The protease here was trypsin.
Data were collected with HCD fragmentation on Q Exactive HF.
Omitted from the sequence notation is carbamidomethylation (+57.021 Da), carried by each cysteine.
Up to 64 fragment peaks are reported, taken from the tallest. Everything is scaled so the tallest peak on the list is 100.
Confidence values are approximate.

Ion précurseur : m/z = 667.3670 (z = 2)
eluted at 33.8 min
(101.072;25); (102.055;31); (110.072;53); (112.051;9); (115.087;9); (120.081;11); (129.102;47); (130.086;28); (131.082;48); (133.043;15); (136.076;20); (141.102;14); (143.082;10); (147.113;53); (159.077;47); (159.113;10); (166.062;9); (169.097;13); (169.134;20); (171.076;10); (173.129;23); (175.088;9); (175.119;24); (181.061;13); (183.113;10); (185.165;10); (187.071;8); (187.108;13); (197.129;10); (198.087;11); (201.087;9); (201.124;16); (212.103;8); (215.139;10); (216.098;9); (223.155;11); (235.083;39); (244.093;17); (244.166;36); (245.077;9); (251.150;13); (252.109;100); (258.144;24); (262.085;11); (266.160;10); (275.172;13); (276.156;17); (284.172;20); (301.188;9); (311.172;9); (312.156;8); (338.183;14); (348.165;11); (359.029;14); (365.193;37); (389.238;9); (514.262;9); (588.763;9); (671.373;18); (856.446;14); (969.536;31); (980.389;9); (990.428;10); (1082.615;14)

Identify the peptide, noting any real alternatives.
#1 NHIITLQTEHK	very strong, 99%

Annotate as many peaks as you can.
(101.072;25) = imm. Q; (102.055;31) = imm. E; (110.072;53) = imm. H; (112.051;9) = n/a; (115.087;9) = n/a; (120.081;11) = n/a; (129.102;47) = y1-H2O+; (130.086;28) = y1-NH3+; (131.082;48) = n/a; (133.043;15) = n/a; (136.076;20) = n/a; (141.102;14) = n/a; (143.082;10) = n/a; (147.113;53) = y1+; (159.077;47) = n/a; (159.113;10) = n/a; (166.062;9) = n/a; (169.097;13) = n/a; (169.134;20) = n/a; (171.076;10) = n/a; (173.129;23) = n/a; (175.088;9) = n/a; (175.119;24) = n/a; (181.061;13) = n/a; (183.113;10) = n/a; (185.165;10) = n/a; (187.071;8) = n/a; (187.108;13) = n/a; (197.129;10) = n/a; (198.087;11) = n/a; (201.087;9) = n/a; (201.124;16) = n/a; (212.103;8) = n/a; (215.139;10) = n/a; (216.098;9) = n/a; (223.155;11) = n/a; (235.083;39) = b2-NH3+; (244.093;17) = n/a; (244.166;36) = n/a; (245.077;9) = n/a; (251.150;13) = n/a; (252.109;100) = b2+; (258.144;24) = n/a; (262.085;11) = n/a; (266.160;10) = y2-H2O+; (275.172;13) = n/a; (276.156;17) = n/a; (284.172;20) = y2+; (301.188;9) = n/a; (311.172;9) = n/a; (312.156;8) = n/a; (338.183;14) = n/a; (348.165;11) = b3-NH3+; (359.029;14) = n/a; (365.193;37) = b3+; (389.238;9) = n/a; (514.262;9) = y4+; (588.763;9) = n/a; (671.373;18) = n/a; (856.446;14) = y7+; (969.536;31) = y8+; (980.389;9) = n/a; (990.428;10) = n/a; (1082.615;14) = y9+

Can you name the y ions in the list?
y1, y2, y4, y7, y8 and y9.

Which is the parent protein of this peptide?
cysteine desulfurase (nfs-1, O61741, Caenorhabditis elegans), residues 102 to 112.

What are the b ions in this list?
b2 and b3.

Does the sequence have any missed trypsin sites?
There are none.